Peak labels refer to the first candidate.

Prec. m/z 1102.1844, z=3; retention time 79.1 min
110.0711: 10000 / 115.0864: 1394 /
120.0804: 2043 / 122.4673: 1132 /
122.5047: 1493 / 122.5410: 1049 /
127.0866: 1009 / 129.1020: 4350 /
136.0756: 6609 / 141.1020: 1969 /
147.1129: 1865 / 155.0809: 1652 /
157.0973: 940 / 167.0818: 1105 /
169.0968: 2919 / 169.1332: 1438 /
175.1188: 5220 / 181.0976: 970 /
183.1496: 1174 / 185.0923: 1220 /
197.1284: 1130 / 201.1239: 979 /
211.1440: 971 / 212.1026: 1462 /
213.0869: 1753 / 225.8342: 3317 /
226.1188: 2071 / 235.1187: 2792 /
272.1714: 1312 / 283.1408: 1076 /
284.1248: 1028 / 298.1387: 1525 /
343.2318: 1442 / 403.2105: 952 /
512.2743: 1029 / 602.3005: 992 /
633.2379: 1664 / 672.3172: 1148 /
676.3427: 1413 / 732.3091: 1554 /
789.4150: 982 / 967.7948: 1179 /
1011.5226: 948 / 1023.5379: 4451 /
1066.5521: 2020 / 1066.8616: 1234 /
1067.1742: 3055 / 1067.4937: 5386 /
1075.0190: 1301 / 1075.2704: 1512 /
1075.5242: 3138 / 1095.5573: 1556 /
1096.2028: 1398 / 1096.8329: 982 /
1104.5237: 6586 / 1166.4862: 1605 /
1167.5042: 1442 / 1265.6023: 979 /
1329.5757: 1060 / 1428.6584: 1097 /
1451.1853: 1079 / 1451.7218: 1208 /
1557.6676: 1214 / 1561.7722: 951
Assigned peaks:
| m/z | ion |
|---|---|
| 175.1188 | y_1+ +R |
| 676.3427 | y_5+ |
| 789.4150 | y_6+ +I |
| 1023.5379 | y_8+ +PH |
| 512.2743 | y_8++ |
| 633.2379 | b_5+ |
| 732.3091 | b_6+ +V |
| 1166.4862 | b_10+ |
| 1329.5757 | b_11+ +Y |
| 1557.6676 | b_13+ +VE |
| 1561.7722 | y_13-NH3+ |
| 298.1387 | int. EPA |
| 110.0711 | immonium H |
| 136.0756 | immonium Y |
ID: NSMYHVGDYVYVEPAEANLQPHIVC[+57.0215]IER with an M+1 precursor
Assignment confidence: 40%
Other contenders: NSMYHVGDYVYVEPAEAN[+0.9840]LQPHIVC[+57.0215]IER, 35%; NSMYHVGDYVYVEPAEANLQ[+0.9840]PHIVC[+57.0215]IER, 10%
Measured neutral mass: 3303.531 Da (M+1 peak)

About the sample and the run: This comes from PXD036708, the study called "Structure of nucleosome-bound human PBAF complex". The specimen is from Homo sapiens. Experimental condition: strain: Expi293F; material: purified recombinant PBAF complex bound to acetylated nucleosome; treatment: DSS cross-linking with ADP-BeF3. Protease for the digest: trypsin. Instrument: Q Exactive, HCD.